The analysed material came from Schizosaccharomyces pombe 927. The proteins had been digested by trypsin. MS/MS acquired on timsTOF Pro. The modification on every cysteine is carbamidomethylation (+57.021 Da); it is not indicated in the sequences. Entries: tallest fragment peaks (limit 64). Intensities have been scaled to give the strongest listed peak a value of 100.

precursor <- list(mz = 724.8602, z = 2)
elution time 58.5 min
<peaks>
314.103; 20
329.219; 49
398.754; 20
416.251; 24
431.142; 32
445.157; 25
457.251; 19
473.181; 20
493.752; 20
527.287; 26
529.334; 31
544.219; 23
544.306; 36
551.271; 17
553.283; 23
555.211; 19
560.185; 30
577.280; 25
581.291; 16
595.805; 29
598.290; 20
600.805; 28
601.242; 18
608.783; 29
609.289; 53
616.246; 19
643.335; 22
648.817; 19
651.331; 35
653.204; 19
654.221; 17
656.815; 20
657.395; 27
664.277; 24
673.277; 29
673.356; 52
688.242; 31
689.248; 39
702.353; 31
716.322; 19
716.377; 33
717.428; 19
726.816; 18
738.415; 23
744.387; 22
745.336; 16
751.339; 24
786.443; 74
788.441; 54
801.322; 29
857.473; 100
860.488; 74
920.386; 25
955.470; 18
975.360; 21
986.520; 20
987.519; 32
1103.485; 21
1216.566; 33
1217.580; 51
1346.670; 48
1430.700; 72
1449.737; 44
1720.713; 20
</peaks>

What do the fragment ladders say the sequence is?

A precursor at m/z 724.8602 with charge 2+ means a neutral mass of 1447.706 Da.

b series | from N-terminus | start H+ (1.007):
b(n) 329.219: +328.212 = a stretch that the mass alone does not identify
b(n) 416.251: +87.032 = S
b(n) 529.334: +113.083 = L/I
b(n) 657.395: +128.061 = Q
b(n) 786.443: +129.048 = E
b(n) 857.473: +71.030 = A
b(n) 986.520: +129.047 = E
b(n) 1216.566: +230.046 = a gap consistent with D + D
Last b ion to MH+ minus water: 214.14 = a gap that could be L/I + T

So far the sequence reads [gap 328.212]SLQEAE[gap 230.046][gap 214.14], with masses in place of the unread parts. L stands for leucine or isoleucine, which have the same mass.

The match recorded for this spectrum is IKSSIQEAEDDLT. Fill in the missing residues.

IKS weighs 328.211, for the gap of 328.212.
DD weighs 230.054, for the gap of 230.046.
LT weighs 214.132, for the gap of 214.14.
The peptide's calculated mass is 1447.704 Da.

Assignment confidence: 0.99
Peak labels:
- b3, 329.219
- b4, 416.251
- internal AEDD, 431.142
- internal EAED, 445.157
- b5, 529.334
- b10^2+, 551.271
- b11^2+, 608.783
- b12-NH3^2+, 656.815
- b6, 657.395
- b7, 786.443
- b8, 857.473
- y8, 920.386
- b9, 986.520
- y10-NH3, 1103.485
- b11, 1216.566